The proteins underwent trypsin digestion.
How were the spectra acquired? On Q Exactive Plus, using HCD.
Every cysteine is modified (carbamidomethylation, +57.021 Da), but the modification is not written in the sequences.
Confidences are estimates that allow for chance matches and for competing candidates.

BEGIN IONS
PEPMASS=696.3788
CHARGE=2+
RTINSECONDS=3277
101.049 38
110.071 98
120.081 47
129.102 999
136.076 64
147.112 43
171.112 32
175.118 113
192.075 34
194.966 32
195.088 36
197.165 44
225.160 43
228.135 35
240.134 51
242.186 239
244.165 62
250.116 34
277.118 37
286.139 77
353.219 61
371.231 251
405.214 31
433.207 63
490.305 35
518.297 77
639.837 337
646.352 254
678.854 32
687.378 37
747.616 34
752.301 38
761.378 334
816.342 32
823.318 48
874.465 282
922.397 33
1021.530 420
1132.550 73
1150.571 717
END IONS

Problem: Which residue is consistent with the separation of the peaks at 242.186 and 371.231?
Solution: With a residue mass of 129.043, glutamate (E) matches the gap of 129.045.

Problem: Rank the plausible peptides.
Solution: LKEFLDSSTPVR
Est. probability: 99%

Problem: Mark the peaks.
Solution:
| m/z | ion |
|---|---|
| 175.118 | y1 +R |
| 646.352 | y6 |
| 761.378 | y7 +D |
| 874.465 | y8 +L |
| 1150.571 | y10 +EF |
| 639.837 | y11 2+ +K |
| 242.186 | b2 +LK |
| 371.231 | b3 +E |
| 518.297 | b4 +F |
| 1021.530 | b9 |
| 1132.550 | y10-H2O |
| 225.160 | b2-NH3 |
| 353.219 | b3-H2O |
| 490.305 | a4 |
| 687.378 | precursor-H2O 2+ |
| 277.118 | internal EF |
| 286.139 | internal STP |
| 405.214 | internal KEF |
| 120.081 | F immonium |

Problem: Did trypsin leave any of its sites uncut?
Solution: The count is 1, after K2.